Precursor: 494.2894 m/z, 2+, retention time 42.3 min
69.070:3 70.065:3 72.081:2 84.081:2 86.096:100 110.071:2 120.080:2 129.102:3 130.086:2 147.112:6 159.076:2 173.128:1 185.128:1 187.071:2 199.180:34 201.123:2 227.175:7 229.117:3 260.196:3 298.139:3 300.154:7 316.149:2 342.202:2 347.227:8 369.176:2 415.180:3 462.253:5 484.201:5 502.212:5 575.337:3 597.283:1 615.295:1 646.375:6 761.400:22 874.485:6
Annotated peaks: immonium K-NH3 at 84.081, immonium L/I at 86.096, y1-H2O at 129.102, y1-NH3 at 130.086, y1 at 147.112, int DA-CO at 159.076, int SI-CO at 173.128, int AL at 185.128, int DA at 187.071, a2 at 199.180, int SI at 201.123, b2 at 227.175, int LD at 229.117, y2 at 260.196, int LDS-H2O at 298.139, int LDA at 300.154, int LDS at 316.149, b3 at 342.202, y3 at 347.227, int DALD at 415.180, y4 at 462.253, y5 at 575.337, y6 at 646.375, y7 at 761.400, y8 at 874.485
Likeliest peptide: ILDALDSIK - confident, 99%
Modifications: none
Elemental formula: C44H78N10O15
Calculated monoisotopic mass: 986.5648 Da
Precursor mass error: -0.6 ppm
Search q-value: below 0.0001
Protein: Carbonic anhydrase (CA2, A0A8C0MM32)

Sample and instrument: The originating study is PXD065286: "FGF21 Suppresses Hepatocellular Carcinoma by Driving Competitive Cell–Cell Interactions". The biological source of the sample is Canis lupus familiaris. Proteolysis was carried out with trypsin. Instrument = Q Exactive.